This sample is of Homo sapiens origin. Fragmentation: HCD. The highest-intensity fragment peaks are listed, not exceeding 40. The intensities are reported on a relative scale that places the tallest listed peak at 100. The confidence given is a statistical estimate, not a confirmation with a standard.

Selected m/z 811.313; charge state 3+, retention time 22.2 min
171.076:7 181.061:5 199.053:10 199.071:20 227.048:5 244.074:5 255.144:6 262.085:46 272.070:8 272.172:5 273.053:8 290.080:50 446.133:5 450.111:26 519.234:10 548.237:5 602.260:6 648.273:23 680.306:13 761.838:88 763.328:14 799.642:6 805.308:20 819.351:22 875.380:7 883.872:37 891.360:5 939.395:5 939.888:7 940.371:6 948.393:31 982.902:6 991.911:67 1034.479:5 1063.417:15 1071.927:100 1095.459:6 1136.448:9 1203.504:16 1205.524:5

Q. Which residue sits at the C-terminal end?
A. Residue: arginine (R).

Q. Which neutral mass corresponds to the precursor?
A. Take the m/z, subtract 1.00728, multiply what remains by 3, and you get 2430.917 Da.

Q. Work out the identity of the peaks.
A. 272.172 [y2 +PR], 519.234 [y4 +C(cam)S], 648.273 [y5 +E], 891.360 [y7 +QD], 1203.504 [y10 +PSQ], 602.260 [y10²⁺], 680.306 [y11²⁺ +R], 761.838 [y12²⁺ +Y], 819.351 [y13²⁺ +D], 883.872 [y14²⁺ +E], 948.393 [y15²⁺ +E], 991.911 [y16²⁺ +S], 1071.927 [y17²⁺ +C(cam)], 1136.448 [y18²⁺ +E], 290.080 [b2 +C(cam)E], 450.111 [b3 +C(cam)], 255.144 [y2-NH3], 939.395 [y15-H2O²⁺], 939.888 [y15-NH3²⁺], 982.902 [y16-H2O²⁺], 1063.417 [y17-NH3²⁺], 272.070 [b2-H2O], 262.085 [a2], 805.308 [parent-H2O³⁺]

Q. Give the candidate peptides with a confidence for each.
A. C(cam)EC(cam)SEEDYRPSQQDEC(cam)SPR, probability 99%

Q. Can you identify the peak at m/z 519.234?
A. m/z: 519.234 | Ion: y4 | Description: the last 4 residues (CSPR), charge 1+

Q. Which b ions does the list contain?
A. b2 and b3.